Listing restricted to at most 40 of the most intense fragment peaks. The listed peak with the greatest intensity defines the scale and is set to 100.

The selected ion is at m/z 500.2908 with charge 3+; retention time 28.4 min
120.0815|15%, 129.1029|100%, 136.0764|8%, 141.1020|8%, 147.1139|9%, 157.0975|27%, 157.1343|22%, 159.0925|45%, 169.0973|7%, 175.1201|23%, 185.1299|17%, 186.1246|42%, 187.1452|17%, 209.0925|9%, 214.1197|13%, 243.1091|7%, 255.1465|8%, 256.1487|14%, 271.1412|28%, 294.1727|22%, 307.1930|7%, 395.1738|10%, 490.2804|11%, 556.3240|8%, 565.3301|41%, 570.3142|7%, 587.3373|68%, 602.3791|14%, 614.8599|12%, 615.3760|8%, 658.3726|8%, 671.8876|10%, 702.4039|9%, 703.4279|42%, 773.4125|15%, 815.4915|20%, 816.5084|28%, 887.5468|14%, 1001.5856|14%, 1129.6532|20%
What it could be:
1. GVNVGANALTWLKR (confidence 0.99)
Formula: C67H111N21O18; Bonds covered: 9 of 13; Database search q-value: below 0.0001
Ions assigned: 129.1029 is a2; 157.0975 is b2; 157.1343 is AL-28 internal; 159.0925 is Imm-W; 175.1201 is y1; 185.1299 is AL internal; 186.1246 is VN-28 internal; 214.1197 is VN internal; 243.1091 is GAN internal; 271.1412 is b3; 556.3240 is y10-18^2+; 565.3301 is y10^2+; 602.3791 is y4; 614.8599 is y11^2+; 671.8876 is y12^2+; 703.4279 is y5; 816.5084 is y6; 887.5468 is y7; 1001.5856 is y8; 1129.6532 is y10

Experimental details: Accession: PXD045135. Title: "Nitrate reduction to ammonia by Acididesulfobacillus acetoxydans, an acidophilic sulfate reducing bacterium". The biological material was derived from Acididesulfobacillus acetoxydans. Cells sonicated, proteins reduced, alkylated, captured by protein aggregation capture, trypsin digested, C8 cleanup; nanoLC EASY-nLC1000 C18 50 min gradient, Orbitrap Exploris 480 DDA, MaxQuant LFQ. Sample details: strain: DSM 29876; material: cells; medium: anoxic basal medium with glycerol and yeast extract; time: mid-exponential phase; treatment: nitrate as electron acceptor (20 mM nitrate). Peptides were produced with trypsin as the protease. The fragmentation method was HCD, and the measurements were made on Orbitrap Exploris 480.